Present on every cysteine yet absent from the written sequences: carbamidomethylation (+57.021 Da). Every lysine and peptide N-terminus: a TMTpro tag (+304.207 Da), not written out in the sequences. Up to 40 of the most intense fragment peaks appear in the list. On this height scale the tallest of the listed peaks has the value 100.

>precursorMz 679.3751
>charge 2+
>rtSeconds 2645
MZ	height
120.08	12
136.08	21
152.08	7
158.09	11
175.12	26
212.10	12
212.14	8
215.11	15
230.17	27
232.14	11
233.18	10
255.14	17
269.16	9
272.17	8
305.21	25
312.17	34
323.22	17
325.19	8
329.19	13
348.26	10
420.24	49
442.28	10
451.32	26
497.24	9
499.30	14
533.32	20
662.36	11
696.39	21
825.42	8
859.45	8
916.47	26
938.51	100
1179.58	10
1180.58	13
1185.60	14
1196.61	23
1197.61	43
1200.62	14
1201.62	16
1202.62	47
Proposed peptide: DIYYGIGPR - high
Elemental formula: C57[13C]7H97N13[15N]2O17; Bonds covered: 8 of 8; Organism: Rattus norvegicus; Precursor neutral mass: 1356.736 Da
Labelled peaks:
136.08 → immonium Y
158.09 → y1-NH3
175.12 → y1
255.14 → y2-NH3
272.17 → y2
305.21 → tag ion
312.17 → y3-NH3
325.19 → internal GIGP
329.19 → y3
420.24 → b1
442.28 → y4
497.24 → internal IYYG
499.30 → y5
533.32 → b2
662.36 → y6
696.39 → b3
825.42 → y7
859.45 → b4
916.47 → b5
938.51 → y8

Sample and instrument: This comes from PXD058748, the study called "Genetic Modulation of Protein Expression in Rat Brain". The sample analysed here came from Rattus norvegicus. Proteins were proteolysed with trypsin. Mass spectrometer: Orbitrap Fusion. Fragmentation method: HCD.